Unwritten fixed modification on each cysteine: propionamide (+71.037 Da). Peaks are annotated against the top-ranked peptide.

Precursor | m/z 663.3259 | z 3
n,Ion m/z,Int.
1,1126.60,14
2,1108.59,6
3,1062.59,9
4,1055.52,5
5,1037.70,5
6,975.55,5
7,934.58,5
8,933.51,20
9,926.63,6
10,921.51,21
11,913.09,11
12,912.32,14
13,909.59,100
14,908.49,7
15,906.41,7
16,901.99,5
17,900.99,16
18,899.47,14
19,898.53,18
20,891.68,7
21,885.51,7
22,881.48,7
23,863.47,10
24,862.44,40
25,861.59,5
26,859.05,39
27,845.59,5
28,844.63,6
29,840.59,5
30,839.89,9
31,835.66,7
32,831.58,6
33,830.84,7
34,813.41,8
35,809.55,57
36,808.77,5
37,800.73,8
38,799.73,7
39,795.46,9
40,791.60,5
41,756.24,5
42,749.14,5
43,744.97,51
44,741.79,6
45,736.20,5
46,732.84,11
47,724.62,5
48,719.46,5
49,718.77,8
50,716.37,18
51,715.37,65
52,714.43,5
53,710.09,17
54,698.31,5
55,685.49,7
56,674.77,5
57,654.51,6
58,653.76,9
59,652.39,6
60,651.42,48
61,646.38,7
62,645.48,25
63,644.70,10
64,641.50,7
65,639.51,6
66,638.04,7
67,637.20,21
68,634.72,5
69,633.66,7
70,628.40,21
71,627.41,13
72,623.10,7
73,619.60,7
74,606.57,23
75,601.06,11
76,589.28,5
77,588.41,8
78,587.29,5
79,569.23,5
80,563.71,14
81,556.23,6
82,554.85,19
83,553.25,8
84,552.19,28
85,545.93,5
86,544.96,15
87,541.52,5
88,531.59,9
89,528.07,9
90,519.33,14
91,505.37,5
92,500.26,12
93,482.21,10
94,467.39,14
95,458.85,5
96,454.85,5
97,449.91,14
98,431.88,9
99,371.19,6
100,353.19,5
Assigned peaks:
y4+: 552.19
y5+ +Y: 715.37
y6+ +F: 862.44
y6++: 431.88
y7+ +A: 933.51
y7++: 467.39
y8+ +E: 1062.59
y9++ +I: 588.41
y12++ +PSE: 744.97
y13++ +E: 809.55
y14++ +V: 859.05
y15++ +T: 909.59
b4+: 371.19
b5+ +E: 500.26
b8+ +PSE: 813.41
b9+ +I: 926.63
b10+ +E: 1055.52
b11+ +A: 1126.60
b11++: 563.71
b12++ +F: 637.20
b13++ +Y: 718.77
b15++ +NQ: 839.89
b16++ +Y: 921.51
b5-H2O+: 482.21
b10-H2O++: 519.33
b11-H2O++: 554.85
b12-H2O++: 628.40
b13-H2O++: 710.09
y4+ M+1: 553.25
y5+ M+1: 716.37
y6+ M+1: 863.47
y7+ M+1: 934.58
Candidate: GITVEPSEIEAFYNQYK
Probability correct: 99%
PTMs: none; Calculated monoisotopic mass: 1986.9575 Da; Precursor error: -0.8 ppm; Intensity explained: 55%; Bonds covered: 12 of 16; Precursor neutral mass: 1986.956 Da; Stretches of unproven order: G1-I2, P6-E8, N14-Q15

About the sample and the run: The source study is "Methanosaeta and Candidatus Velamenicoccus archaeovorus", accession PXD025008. Digestion was done with trypsin. Acquisition: CID on LTQ Orbitrap Velos. Fragments were measured at unit resolution, so match them within 0.5 m/z.